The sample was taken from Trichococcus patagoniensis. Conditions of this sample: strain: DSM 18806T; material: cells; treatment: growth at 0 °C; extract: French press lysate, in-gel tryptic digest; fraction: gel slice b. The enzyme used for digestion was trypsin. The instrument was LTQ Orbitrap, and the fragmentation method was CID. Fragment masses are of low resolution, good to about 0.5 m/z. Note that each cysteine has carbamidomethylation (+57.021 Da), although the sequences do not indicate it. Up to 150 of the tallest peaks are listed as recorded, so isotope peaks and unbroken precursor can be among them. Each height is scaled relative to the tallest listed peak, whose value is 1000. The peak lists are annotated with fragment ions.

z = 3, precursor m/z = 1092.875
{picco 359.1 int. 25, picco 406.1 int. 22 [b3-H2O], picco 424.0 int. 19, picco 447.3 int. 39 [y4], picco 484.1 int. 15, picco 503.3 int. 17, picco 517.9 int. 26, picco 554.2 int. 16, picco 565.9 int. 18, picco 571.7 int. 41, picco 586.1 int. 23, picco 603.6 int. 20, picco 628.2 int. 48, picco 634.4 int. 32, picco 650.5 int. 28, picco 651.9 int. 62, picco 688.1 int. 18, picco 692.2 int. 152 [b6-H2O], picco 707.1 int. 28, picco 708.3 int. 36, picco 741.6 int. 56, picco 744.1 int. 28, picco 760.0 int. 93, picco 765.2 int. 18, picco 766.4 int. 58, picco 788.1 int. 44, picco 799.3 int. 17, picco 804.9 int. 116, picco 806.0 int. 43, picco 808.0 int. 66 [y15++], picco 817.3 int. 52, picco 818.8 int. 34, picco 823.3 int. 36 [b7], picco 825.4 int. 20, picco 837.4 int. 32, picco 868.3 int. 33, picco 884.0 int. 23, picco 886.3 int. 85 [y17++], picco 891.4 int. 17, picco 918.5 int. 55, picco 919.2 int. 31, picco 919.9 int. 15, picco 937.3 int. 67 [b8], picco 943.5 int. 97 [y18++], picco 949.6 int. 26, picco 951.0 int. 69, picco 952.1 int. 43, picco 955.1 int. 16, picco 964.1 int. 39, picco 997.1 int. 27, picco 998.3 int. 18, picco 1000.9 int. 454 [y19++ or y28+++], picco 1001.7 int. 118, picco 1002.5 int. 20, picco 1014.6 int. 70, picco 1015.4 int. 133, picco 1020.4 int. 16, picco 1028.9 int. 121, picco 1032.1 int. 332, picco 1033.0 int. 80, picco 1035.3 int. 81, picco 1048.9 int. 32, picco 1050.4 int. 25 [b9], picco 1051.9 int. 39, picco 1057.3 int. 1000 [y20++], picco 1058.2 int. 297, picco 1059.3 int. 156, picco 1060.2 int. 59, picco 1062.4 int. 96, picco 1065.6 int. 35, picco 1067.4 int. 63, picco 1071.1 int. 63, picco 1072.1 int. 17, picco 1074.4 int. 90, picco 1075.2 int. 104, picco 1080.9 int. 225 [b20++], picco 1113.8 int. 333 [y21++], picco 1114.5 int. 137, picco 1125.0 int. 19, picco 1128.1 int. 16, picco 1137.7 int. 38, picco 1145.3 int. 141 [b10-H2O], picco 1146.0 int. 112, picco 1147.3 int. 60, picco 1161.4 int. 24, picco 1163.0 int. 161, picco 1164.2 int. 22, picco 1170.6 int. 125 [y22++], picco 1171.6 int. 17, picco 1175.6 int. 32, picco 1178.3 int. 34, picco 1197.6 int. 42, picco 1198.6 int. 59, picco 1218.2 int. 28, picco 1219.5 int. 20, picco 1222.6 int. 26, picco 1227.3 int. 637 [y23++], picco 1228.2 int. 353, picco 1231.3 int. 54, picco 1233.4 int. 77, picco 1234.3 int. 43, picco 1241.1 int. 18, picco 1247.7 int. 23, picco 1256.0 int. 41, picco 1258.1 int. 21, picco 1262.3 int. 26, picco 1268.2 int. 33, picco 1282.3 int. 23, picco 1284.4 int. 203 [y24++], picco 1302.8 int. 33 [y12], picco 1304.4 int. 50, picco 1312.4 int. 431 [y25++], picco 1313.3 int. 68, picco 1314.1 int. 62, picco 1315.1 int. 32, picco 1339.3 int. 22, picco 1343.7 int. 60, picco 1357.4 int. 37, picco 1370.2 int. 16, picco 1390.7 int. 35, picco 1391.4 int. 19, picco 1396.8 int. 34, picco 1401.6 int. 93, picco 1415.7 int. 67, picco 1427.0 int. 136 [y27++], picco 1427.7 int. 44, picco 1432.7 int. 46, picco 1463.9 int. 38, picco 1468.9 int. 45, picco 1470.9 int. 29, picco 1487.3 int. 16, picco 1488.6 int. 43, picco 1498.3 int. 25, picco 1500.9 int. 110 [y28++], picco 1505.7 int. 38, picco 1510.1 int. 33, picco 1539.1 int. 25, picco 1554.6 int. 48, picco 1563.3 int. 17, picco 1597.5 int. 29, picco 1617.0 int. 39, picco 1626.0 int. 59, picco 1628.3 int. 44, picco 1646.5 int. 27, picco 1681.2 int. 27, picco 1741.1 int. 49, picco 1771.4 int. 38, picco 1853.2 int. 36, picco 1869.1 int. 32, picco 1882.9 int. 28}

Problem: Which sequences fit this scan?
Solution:
* EM(+15.99)M(+15.99)DNGINLILDDGVQAIADDAIELQSGRK	0.99